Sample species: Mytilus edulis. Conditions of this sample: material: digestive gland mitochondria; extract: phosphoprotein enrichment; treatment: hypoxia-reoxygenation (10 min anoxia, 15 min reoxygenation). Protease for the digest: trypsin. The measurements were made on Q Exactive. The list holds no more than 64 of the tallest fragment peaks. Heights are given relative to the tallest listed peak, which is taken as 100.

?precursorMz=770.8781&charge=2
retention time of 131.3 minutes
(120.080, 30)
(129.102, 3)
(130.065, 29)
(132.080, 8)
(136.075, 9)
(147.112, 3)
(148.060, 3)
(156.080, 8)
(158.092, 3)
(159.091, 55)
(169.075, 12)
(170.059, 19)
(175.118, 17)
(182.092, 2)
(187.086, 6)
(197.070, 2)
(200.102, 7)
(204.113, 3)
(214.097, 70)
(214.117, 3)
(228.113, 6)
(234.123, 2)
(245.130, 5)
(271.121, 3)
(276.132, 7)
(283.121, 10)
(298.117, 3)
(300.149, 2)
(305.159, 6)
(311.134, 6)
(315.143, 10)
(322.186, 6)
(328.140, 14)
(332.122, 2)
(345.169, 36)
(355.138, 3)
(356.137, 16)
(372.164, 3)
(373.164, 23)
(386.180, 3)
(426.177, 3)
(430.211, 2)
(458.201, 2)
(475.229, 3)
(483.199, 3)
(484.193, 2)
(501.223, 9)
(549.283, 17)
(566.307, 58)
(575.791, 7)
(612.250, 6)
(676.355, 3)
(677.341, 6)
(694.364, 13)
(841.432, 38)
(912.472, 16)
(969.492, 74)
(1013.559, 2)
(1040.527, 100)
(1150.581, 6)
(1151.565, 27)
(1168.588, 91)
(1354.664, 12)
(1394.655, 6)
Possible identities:
* WWQAGAFQPFFR: 99%
Calculated monoisotopic mass: 1539.7412 Da
Mass error: +0.3 ppm
Explained intensity: 70%
Backbone bonds with an ion: 10 of 11
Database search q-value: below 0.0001
Measured neutral mass: 1539.742 Da
Order not shown by the fragments: P9-F10
Peaks accounted for: {"120.080": "Imm-F", "158.092": "y1-17", "159.091": "Imm-W", "175.118": "y1", "200.102": "int QA", "276.132": "int FQ", "305.159": "y2-17", "315.143": "int WQ", "322.186": "y2", "345.169": "a2", "373.164": "b2", "386.180": "int WQA", "484.193": "b3-17", "501.223": "b3", "549.283": "y4-17", "566.307": "y4", "612.250": "b5-17", "677.341": "y5-17", "694.364": "y5", "841.432": "y6", "912.472": "y7", "969.492": "y8", "1040.527": "y9", "1151.565": "y10-17", "1168.588": "y10", "1354.664": "y11"}